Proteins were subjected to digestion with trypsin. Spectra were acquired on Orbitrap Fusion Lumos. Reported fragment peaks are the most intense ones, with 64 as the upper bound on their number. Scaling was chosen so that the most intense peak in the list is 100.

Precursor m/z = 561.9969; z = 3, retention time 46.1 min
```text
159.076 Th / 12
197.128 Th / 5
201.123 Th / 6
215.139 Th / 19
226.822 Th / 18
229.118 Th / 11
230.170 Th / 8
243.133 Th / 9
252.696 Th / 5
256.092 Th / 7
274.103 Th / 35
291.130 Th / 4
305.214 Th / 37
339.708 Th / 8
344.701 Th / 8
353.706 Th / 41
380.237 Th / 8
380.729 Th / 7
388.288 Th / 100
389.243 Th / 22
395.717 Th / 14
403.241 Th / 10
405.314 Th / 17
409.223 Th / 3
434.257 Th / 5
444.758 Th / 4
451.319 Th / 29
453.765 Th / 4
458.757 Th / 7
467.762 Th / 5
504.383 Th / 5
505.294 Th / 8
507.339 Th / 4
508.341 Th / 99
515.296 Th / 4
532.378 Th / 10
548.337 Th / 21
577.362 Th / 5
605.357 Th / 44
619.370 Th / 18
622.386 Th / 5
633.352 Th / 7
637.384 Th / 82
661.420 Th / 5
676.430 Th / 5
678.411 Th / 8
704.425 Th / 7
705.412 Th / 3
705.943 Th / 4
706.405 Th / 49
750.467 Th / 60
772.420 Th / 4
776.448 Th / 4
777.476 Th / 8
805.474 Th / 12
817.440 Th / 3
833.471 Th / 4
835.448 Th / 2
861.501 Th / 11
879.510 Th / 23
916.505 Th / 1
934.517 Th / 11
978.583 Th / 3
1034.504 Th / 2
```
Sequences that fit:
* TGDK[TMTpro]VELEGK[TMTpro] [99%]
Mods: a TMTpro tag on K4 and a TMTpro tag on K10; Calculated mass: 1682.9700 Da; Mass error: -0.7 ppm; Share of listed intensity explained: 72%; Bond coverage: 8 of 9; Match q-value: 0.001; Order not fixed by the main ion series: T1-G2
Labelled peaks: 451.319 -> y(1), 508.341 -> y(2), 637.384 -> y(3), 750.467 -> y(4), 879.510 -> y(5), 978.583 -> y(6), 705.943 -> y(7)++, 159.076 -> b(2), 274.103 -> b(3), 706.405 -> b(4), 353.706 -> b(4)++, 805.474 -> b(5), 403.241 -> b(5)++, 934.517 -> b(6), 467.762 -> b(6)++, 619.370 -> y(3)-H2O, 861.501 -> y(5)-H2O, 256.092 -> b(3)-H2O, 344.701 -> b(4)-H2O++, 916.505 -> b(6)-H2O, 458.757 -> b(6)-H2O++, 515.296 -> b(7)-H2O++, 678.411 -> a(4), 777.476 -> a(5), 201.123 -> internal VE-CO, 215.139 -> internal EL-CO, 229.118 -> internal VE, 243.133 -> internal EL, 504.383 -> internal K[TMTpro]V-CO, 532.378 -> internal K[TMTpro]V, 548.337 -> internal DK[TMTpro], 605.357 -> internal GDK[TMTpro], 661.420 -> internal K[TMTpro]VE, 704.425 -> internal GDK[TMTpro]V, 776.448 -> internal DK[TMTpro]VE, 305.214 -> whole tag